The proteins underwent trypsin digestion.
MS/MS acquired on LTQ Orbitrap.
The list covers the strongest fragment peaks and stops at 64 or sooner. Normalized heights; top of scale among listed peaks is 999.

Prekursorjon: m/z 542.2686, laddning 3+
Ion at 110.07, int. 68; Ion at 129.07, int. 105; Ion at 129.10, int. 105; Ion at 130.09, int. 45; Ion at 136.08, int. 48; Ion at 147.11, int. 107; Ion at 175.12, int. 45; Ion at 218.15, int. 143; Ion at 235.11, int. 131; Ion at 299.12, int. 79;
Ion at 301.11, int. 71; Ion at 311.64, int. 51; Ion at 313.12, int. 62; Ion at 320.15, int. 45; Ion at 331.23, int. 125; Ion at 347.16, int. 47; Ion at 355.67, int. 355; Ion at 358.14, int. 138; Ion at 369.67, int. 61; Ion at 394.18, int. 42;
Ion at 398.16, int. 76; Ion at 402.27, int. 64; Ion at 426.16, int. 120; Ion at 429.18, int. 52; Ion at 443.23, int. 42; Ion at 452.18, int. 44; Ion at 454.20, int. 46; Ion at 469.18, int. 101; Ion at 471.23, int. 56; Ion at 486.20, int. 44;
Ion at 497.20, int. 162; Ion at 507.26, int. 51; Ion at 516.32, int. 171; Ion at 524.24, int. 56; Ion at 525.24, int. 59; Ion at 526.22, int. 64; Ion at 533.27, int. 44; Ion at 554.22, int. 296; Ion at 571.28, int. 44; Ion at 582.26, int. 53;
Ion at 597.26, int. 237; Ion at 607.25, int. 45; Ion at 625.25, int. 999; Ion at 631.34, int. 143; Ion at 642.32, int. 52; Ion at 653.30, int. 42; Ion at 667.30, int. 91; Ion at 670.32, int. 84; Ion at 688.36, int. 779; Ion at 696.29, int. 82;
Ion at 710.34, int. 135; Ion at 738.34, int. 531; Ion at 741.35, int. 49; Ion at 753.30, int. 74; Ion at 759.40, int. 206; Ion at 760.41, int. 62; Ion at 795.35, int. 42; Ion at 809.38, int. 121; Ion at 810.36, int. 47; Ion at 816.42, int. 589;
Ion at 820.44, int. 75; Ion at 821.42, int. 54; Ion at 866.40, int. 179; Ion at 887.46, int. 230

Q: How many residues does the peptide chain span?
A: Its length is 18 residues.

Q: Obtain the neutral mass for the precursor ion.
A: Multiplying (m/z − 1.00728) by 3 gives a neutral mass of 1623.784 Da.

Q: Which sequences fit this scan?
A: AC(cam)GHAGAIAGAGDNALAK, 99%

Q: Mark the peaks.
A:
110.07: imm(H)
129.07: int AG
129.10: y1-H2O
130.09: y1-NH3
147.11: y1
218.15: y2
301.11: int DNA
331.23: y3
358.14: int AGDN
369.67: b8 2+
398.16: a4
402.27: y4
426.16: b4
497.20: b5
516.32: y5
554.22: b6
597.26: a7
607.25: b7-H2O
625.25: b7
631.34: y6
688.36: y7
710.34: a8
738.34: b8
759.40: y8
809.38: b9
816.42: y9
866.40: b10
887.46: y10

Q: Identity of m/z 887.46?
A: The peak at m/z 887.46 is the ion y10, which here means the last 10 residues (AGAGDNALAK), charge 1+.

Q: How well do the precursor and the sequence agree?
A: m/z (calc) = 542.2669; error = +3.2 ppm.

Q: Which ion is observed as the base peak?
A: What appears at m/z 625.25 is b7, namely the first 7 residues (ACGHAGA), charge 1+.